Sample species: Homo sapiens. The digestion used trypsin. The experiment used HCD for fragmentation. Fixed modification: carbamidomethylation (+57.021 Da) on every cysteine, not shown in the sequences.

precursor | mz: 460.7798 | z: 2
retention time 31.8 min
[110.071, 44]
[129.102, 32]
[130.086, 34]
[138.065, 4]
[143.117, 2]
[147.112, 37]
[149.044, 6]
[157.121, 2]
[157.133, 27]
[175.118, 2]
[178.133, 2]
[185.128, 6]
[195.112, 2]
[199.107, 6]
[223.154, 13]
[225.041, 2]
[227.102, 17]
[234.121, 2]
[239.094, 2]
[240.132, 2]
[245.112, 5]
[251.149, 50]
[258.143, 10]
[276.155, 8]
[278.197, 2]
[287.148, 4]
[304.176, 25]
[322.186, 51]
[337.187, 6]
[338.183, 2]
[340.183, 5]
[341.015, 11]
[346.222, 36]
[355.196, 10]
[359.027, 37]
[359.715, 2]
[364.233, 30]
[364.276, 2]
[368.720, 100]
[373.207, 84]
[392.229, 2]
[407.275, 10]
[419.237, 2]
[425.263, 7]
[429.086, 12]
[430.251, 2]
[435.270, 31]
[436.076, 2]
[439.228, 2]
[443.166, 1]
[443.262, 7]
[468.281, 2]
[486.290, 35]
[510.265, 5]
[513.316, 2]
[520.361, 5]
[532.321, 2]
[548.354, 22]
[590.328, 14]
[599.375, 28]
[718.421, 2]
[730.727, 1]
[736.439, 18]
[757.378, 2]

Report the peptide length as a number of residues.
The peptide has 8 residues.

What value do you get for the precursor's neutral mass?
In daltons, 919.545, from (m/z − 1.00728) × 2.

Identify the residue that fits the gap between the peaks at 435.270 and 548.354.
The two peaks differ by 113.084; this matches leucine or isoleucine (L/I), residue mass 113.084.

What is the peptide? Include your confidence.
- ALHLLPEK	99%

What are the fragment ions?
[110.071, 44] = imm H
[129.102, 32] = y1-H2O
[130.086, 34] = y1-NH3
[138.065, 4] = unknown
[143.117, 2] = unknown
[147.112, 37] = y1
[149.044, 6] = unknown
[157.121, 2] = unknown
[157.133, 27] = a2
[175.118, 2] = unknown
[178.133, 2] = unknown
[185.128, 6] = b2
[195.112, 2] = unknown
[199.107, 6] = int PE-CO
[223.154, 13] = int LH-CO
[225.041, 2] = unknown
[227.102, 17] = int PE
[234.121, 2] = unknown
[239.094, 2] = unknown
[240.132, 2] = unknown
[245.112, 5] = unknown
[251.149, 50] = int LH
[258.143, 10] = y2-H2O
[276.155, 8] = y2
[278.197, 2] = unknown
[287.148, 4] = unknown
[304.176, 25] = b3-H2O
[322.186, 51] = b3
[337.187, 6] = unknown
[338.183, 2] = unknown
[340.183, 5] = int LPE
[341.015, 11] = unknown
[346.222, 36] = unknown
[355.196, 10] = y3-H2O
[359.027, 37] = unknown
[359.715, 2] = y6-H2O++
[364.233, 30] = int LHL
[364.276, 2] = unknown
[368.720, 100] = y6++
[373.207, 84] = y3
[392.229, 2] = unknown
[407.275, 10] = a4
[419.237, 2] = unknown
[425.263, 7] = y7++
[429.086, 12] = unknown
[430.251, 2] = unknown
[435.270, 31] = b4
[436.076, 2] = unknown
[439.228, 2] = unknown
[443.166, 1] = unknown
[443.262, 7] = unknown
[468.281, 2] = y4-H2O
[486.290, 35] = y4
[510.265, 5] = unknown
[513.316, 2] = unknown
[520.361, 5] = a5
[532.321, 2] = unknown
[548.354, 22] = b5
[590.328, 14] = unknown
[599.375, 28] = y5
[718.421, 2] = y6-H2O
[730.727, 1] = unknown
[736.439, 18] = y6
[757.378, 2] = unknown

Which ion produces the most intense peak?
m/z 368.720 represents y6++, namely the last 6 residues (HLLPEK), charge 2+.

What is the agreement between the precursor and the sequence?
Since the calculated m/z is 460.7818, the error works out to -4.4 ppm.

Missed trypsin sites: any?
No missed sites.

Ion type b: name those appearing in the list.
b2, b3, b4 and b5.